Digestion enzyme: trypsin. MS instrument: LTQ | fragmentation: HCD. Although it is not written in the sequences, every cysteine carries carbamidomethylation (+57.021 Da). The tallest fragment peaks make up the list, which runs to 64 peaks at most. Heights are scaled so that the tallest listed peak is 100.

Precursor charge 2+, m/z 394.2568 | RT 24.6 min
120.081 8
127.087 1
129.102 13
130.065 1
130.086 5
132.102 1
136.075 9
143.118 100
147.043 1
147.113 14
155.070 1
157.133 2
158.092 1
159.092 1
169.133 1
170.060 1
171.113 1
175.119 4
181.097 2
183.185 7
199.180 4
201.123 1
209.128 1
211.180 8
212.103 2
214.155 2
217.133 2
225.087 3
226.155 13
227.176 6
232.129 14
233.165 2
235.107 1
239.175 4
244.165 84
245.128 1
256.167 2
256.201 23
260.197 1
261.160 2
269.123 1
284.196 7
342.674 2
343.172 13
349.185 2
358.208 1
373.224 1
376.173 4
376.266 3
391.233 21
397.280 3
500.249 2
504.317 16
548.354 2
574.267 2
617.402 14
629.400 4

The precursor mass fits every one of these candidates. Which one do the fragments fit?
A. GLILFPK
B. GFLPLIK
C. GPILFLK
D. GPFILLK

Option: A; peptide: GLILFPK. Ion matches (b and y): 8 for A, 2 for B, 2 for C and 2 for D.

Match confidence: 98%
Annotation: a(2) (143.12), y(2) (244.17), a(3) (256.20), y(3) (391.23), y(4) (504.32), y(1) (147.11), y(5) (617.40), y(1)-H2O (129.10), y(2)-H2O (226.16), imm(F) (120.08), b(3) (284.20), int. LI (227.18), y(1)-NH3 (130.09), int. LI-CO (199.18), b(4) (397.28), int. LF-CO (233.17), int. FP-CO (217.13), int. LF (261.16), y(3)-H2O (373.22), int. FP (245.13), b(2) (171.11)